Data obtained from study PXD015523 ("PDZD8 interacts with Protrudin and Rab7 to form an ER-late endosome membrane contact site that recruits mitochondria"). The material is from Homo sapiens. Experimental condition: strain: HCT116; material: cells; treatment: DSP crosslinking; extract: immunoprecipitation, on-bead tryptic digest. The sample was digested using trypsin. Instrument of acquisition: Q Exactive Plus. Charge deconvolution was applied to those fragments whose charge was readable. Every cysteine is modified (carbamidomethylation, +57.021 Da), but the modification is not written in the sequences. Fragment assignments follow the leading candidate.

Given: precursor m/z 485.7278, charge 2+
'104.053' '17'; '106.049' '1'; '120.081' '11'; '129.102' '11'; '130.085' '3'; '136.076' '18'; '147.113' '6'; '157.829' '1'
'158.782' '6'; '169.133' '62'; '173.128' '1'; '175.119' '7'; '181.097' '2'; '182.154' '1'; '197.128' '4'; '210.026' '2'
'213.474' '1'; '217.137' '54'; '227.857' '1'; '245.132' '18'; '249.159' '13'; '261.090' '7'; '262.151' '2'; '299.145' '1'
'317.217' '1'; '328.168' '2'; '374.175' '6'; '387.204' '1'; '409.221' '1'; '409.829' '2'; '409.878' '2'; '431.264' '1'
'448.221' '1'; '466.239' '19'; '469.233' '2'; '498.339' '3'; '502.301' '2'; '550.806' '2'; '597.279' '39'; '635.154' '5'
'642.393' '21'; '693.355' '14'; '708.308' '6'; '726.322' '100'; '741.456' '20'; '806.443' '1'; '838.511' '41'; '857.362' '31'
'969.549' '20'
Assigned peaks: 104.053: Imm-M | 120.081: Imm-F | 175.119: y(1) | 217.137: a(2) | 245.132: b(2) | 261.090: internal ME | 262.151: y(2) | 299.145: y(5)^2 | 374.175: b(3) | 409.221: y(3) | 466.239: y(4) | 597.279: y(5) | 708.308: y(6)-18 | 726.322: y(6) | 857.362: y(7)
Peptide candidates:
1. LMEMGFSR (99%)
Elemental formula: C41H67N11O12S2
Theoretical neutral mass: 969.4412 Da
Precursor error: -0.2 ppm
Bond coverage: 7 of 7
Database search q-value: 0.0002
Measured neutral mass: 969.441 Da
Order taken from the database: none